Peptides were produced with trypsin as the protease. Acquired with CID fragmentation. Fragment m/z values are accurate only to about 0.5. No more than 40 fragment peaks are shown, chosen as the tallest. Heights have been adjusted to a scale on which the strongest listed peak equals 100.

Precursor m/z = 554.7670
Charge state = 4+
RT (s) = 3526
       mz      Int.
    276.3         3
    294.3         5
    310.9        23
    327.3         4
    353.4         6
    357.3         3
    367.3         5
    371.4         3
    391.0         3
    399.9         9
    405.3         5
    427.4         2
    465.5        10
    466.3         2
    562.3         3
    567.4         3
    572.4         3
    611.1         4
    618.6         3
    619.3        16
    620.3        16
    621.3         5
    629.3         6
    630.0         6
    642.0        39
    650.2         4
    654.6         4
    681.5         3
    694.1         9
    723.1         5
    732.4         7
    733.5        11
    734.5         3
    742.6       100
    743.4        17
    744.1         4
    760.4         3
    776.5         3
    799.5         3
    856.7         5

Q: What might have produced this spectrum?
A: RHPNDIPENERDYYLER [0.99]

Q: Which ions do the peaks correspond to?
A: y8^2+ (572.4) | y9^2+ (629.3) | y10^2+ (694.1) | y11^2+ (742.6) | y13^2+ (856.7) | y15^3+ (642.0) | b2 (294.3) | b5 (620.3) | b5^2+ (310.9) | b6 (733.5) | y4-H2O (562.3) | b2-H2O (276.3) | b5 isotope (621.3) | b6 isotope (734.5)

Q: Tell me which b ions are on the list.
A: b2, b5 and b6.